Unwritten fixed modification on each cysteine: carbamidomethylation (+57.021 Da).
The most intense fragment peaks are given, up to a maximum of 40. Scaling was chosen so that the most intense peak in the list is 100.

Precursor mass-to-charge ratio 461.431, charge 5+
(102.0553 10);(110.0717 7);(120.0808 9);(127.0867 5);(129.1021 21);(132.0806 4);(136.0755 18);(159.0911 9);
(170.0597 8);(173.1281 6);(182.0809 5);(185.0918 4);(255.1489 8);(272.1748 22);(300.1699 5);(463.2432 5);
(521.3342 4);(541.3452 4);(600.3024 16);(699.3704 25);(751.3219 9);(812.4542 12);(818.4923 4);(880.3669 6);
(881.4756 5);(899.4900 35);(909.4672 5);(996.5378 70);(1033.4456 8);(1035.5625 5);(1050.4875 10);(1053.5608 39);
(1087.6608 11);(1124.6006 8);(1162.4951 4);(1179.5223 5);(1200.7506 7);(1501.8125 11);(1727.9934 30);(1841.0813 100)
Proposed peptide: WISKQEYDEAGPSIVHRKC
Estimated confidence: 99%
Modifications: only the fixed ones
Elemental formula: C101H155N29O31S
Calculated monoisotopic mass: 2302.1165 Da
Bond coverage: 10 of 18
Measured neutral mass: 2302.119 Da
Stretches of unproven order: W1-I2, S3-D8, R17-C19
Peaks accounted for:
ion	m/z
y3+ +RKC	463.2432
y4+ +H	600.3024
y5+ +V	699.3704
y6+ +I	812.4542
y7+ +S	899.4900
y8+ +P	996.5378
y9+ +G	1053.5608
y10+ +A	1124.6006
b2+ +WI	300.1699
b8+	1050.4875
b9+ +E	1179.5223
y7-H2O+	881.4756
b9-NH3+	1162.4951
a2+	272.1748
int. PS	185.0918
E immonium	102.0553
H immonium	110.0717
Y immonium	136.0755
W immonium	159.0911

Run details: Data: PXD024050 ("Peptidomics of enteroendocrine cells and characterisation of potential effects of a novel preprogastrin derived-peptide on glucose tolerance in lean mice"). The sample was prepared from Mus musculus. Peptidomics of mouse enteroendocrine cells (FACS-purified NeuroD1/YFP-positive cells), gastrointestinal tissue and primary intestinal culture supernatants to identify novel gut-derived peptides. Designs include regional comparison along the gut, basal versus forskolin/IBMX/glucose-stimulated secretion, and lean versus high fat diet-fed mice. Selected candidate peptides were then tested in vivo for effects on glucose tolerance. Proteolytic digestion was not part of the sample preparation. Instrument of acquisition: Q Exactive.